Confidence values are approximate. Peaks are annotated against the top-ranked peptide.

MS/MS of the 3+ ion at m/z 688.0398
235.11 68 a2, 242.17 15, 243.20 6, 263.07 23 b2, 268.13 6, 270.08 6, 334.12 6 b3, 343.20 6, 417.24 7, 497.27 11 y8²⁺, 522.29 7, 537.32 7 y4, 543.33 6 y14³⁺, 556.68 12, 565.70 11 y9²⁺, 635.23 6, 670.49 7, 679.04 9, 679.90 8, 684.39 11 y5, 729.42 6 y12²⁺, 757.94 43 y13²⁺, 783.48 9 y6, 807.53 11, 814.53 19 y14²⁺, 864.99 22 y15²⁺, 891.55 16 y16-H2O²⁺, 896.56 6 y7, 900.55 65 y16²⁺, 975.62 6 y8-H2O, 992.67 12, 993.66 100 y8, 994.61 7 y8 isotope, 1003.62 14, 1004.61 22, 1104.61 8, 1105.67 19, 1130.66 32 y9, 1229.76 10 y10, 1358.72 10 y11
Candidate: YVATLGVEVHPLVFHTNR(+10.01) 99%
Modifications: a heavy SILAC label on R18
Intensity explained: 73%
Bond coverage: 13 of 17
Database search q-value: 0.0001
Protein match: GTP-binding nuclear protein Ran (RAN, P62826)

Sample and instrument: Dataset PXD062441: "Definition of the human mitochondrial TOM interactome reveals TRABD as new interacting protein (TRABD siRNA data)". Derived from Homo sapiens. The sample: strain: HEK293 Flp-In T-REx; material: whole cell lysate; medium: SILAC DMEM high glucose with 10% dialyzed FBS; time: 72 h after siRNA transfection; silac mix: TRABD siRNA versus non-targeting siRNA. The protease used was trypsin. Measured on Orbitrap Ascend (HCD). MS2 resolution: low (0.5 m/z tolerance).